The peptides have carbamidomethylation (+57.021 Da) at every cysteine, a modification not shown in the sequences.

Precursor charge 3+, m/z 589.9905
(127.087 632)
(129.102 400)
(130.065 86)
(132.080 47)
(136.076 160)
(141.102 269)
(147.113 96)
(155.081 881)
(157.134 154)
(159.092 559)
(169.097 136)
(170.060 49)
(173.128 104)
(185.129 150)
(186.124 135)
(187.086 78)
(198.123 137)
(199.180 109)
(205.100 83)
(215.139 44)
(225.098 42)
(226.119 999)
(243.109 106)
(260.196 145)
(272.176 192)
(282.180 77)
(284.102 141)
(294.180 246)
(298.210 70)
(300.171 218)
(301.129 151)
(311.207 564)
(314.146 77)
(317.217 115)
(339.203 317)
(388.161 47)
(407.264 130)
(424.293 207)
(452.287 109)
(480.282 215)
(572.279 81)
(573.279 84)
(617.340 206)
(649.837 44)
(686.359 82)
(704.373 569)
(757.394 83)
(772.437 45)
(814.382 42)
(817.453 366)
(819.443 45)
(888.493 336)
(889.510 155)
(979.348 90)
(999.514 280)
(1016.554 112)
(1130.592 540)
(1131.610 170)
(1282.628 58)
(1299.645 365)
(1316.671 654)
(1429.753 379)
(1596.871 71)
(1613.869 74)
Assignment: GPALLWNQALSHYGKI
Est. probability: 99%
Close rivals: none
Modifications: none | Molecular formula: C83H126N22O21 | Calculated mass: 1766.9468 Da | Share of listed intensity explained: 82% | From protein: ATP synthase YMF19-like N-terminal domain-containing protein (NEMVEDRAFT_v1g201160, A7RRS9) | Protein positions: 62-77 | Neutral mass: 1766.950 Da | Order not fixed by the main ion series: G1-P2, K15-I16
Ion assignments: [(226.119, "b(3)"), (155.081, "b(2)"), (1316.671, "y(11)"), (127.087, "a(2)"), (704.373, "y(6)"), (311.207, "a(4)"), (159.092, "immonium W"), (1130.592, "y(10)"), (1429.753, "y(12)"), (817.453, "y(7)"), (1299.645, "y(11)-NH3"), (888.493, "y(8)"), (339.203, "b(4)"), (999.514, "y(9)-NH3"), (141.102, "int. PA-CO"), (300.171, "int. LW"), (480.282, "y(4)"), (424.293, "a(5)"), (617.340, "y(5)"), (272.176, "int. LW-CO"), (136.076, "immonium Y"), (157.134, "int. AL-CO"), (301.129, "int. WN"), (185.129, "int. AL"), (260.196, "y(2)"), (198.123, "a(3)"), (169.097, "int. PA"), (186.124, "int. GK"), (317.217, "y(3)"), (1016.554, "y(9)"), (452.287, "b(5)"), (243.109, "int. NQ"), (686.359, "y(6)-H2O"), (282.180, "int. PAL"), (314.146, "int. NQA"), (1613.869, "y(14)"), (1596.871, "y(14)-NH3"), (298.210, "int. ALL"), (388.161, "int. SHY"), (649.837, "y(11)-H2O++"), (225.098, "int. SH")]

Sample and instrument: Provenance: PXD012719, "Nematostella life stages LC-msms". The biological source of the sample is Nematostella vectensis. Protein cleavage by trypsin. Run on Q Exactive. The software merged each recognised isotope cluster into one peak at charge 1.